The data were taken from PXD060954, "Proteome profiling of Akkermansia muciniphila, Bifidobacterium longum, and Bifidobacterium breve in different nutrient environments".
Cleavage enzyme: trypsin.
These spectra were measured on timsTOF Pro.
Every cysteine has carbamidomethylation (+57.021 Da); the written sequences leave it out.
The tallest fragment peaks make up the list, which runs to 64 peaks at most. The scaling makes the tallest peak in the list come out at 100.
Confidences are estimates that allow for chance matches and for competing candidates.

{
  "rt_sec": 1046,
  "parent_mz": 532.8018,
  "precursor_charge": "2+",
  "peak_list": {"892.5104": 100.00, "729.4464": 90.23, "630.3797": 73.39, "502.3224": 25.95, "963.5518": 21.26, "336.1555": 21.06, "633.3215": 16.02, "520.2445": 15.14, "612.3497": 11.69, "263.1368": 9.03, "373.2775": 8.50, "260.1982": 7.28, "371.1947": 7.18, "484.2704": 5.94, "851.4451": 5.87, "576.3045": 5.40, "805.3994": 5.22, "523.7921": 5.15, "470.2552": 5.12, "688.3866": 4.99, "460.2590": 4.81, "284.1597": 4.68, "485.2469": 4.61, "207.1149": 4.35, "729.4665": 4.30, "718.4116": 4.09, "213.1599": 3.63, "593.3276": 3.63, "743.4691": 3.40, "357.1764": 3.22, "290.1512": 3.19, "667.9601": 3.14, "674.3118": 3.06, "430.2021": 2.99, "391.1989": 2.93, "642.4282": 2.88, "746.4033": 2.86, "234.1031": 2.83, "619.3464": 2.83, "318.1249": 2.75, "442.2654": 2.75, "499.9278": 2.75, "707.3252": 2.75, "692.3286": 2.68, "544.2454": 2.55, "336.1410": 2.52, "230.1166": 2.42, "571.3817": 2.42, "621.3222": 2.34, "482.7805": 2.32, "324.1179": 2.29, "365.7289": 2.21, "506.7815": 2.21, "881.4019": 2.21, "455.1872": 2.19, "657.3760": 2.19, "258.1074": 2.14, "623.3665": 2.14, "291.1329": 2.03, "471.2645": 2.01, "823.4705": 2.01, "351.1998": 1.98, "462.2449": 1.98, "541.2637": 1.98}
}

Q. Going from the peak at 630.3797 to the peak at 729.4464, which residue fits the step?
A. Difference 99.0667, in line with valine (V) (residue mass 99.0684).

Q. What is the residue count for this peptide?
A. Length: 9 residues.

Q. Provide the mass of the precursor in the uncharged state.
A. The m/z less the proton mass (1.00728), all multiplied by 2, is 1063.589 Da.

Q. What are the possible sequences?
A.
* TAYVQELLK - probable

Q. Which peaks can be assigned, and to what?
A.
- 260.20: y2
- 373.28: y3
- 502.32: y4
- 630.38: y5
- 729.45: y6
- 892.51: y7
- 963.55: y8
- 336.16: b3
- 692.33: b6
- 805.40: b7
- 674.31: b6-H2O
- 523.79: parent-H2O^2
- 258.11: int QE
- 263.14: int YV
- 357.18: int VQE
- 391.20: int YVQ

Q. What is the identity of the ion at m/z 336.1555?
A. The peak at m/z 336.1555 is the ion b3, which here means the first 3 residues (TAY), charge 1+.

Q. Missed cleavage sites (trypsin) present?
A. None.

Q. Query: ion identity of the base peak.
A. The peak at m/z 892.5104 is y7: the last 7 residues (YVQELLK), charge 1+.